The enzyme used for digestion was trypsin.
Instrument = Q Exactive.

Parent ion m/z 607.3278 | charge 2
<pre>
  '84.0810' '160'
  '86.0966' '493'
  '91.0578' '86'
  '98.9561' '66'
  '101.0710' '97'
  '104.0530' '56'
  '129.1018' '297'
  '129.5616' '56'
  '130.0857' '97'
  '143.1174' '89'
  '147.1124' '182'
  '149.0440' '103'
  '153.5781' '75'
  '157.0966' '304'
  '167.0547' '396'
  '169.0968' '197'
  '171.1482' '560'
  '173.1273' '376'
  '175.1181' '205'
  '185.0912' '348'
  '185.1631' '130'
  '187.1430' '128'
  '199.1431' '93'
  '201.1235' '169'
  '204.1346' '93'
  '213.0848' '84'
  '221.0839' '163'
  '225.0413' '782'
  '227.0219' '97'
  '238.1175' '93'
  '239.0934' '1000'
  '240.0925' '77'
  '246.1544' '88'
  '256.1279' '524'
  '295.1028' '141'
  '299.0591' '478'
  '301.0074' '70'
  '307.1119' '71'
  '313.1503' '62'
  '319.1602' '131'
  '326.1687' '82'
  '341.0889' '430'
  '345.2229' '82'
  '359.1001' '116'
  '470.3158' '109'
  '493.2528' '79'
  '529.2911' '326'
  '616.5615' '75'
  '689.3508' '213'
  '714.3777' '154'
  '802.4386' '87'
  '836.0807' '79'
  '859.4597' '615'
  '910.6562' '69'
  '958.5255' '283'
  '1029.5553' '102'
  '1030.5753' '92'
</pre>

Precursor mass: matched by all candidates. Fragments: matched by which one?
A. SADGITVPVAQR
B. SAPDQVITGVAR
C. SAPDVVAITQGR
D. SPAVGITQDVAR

It's D: SPAVGITQDVAR.

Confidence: 0.99
Assignments:
86.0966,L/I immonium
101.0710,Q immonium
157.0966,a2
175.1181,y1
185.0912,b2
238.1175,b3-H2O
246.1544,y2
256.1279,b3
345.2229,y3
689.3508,y6
802.4386,y7
859.4597,y8
958.5255,y9
1029.5553,y10